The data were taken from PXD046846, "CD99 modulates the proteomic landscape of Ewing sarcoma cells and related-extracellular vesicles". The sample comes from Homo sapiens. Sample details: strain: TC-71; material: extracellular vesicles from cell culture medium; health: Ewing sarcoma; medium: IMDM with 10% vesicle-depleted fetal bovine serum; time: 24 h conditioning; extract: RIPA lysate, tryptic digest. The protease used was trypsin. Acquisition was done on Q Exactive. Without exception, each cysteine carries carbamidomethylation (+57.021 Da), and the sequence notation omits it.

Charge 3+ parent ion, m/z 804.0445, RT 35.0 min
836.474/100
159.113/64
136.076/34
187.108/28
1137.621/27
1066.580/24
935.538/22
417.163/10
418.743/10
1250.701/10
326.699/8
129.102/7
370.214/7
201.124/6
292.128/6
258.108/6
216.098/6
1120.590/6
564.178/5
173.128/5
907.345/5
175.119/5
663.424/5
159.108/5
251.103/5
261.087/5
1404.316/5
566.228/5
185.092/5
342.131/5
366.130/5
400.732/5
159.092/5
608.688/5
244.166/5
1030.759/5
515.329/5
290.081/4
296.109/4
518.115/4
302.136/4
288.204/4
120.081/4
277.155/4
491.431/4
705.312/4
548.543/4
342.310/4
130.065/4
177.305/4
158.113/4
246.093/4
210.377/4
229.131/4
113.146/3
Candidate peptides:
  SVDDYQECYLAMVPSHAVVAR (0.99)
Formula: C104H160N28O34S2
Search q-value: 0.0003
Measured neutral mass: 2409.112 Da
Stretches of unproven order: S1-V2, Y5-Y9, A17-A20
Peak annotations:
836.474/100 "y8+"
159.113/64 "a2+"
136.076/34 "imm(Y)"
187.108/28 "b2+"
1137.621/27 "y11+"
1066.580/24 "y10+"
935.538/22 "y9+"
417.163/10 "b4+"
418.743/10 "y8++"
1250.701/10 "y12+"
326.699/8 "y6++"
129.102/7 "?"
370.214/7 "y7++"
201.124/6 "?"
292.128/6 "int. YQ"
258.108/6 "int. QE"
216.098/6 "?"
1120.590/6 "y11-NH3+"
564.178/5 "?"
173.128/5 "?"
907.345/5 "?"
175.119/5 "y1+"
663.424/5 "?"
159.108/5 "?"
251.103/5 "?"
261.087/5 "?"
1404.316/5 "?"
566.228/5 "int. ECYL"
185.092/5 "int. PS"
342.131/5 "?"
366.130/5 "?"
400.732/5 "?"
159.092/5 "?"
608.688/5 "?"
244.166/5 "?"
1030.759/5 "?"
515.329/5 "y5+"
290.081/4 "int. EC"
296.109/4 "?"
518.115/4 "?"
302.136/4 "b3+"
288.204/4 "?"
120.081/4 "?"
277.155/4 "int. YL"
491.431/4 "?"
705.312/4 "?"
548.543/4 "?"
342.310/4 "?"
130.065/4 "?"
177.305/4 "?"
158.113/4 "?"
246.093/4 "?"
210.377/4 "?"
229.131/4 "y2-NH3+"
113.146/3 "?"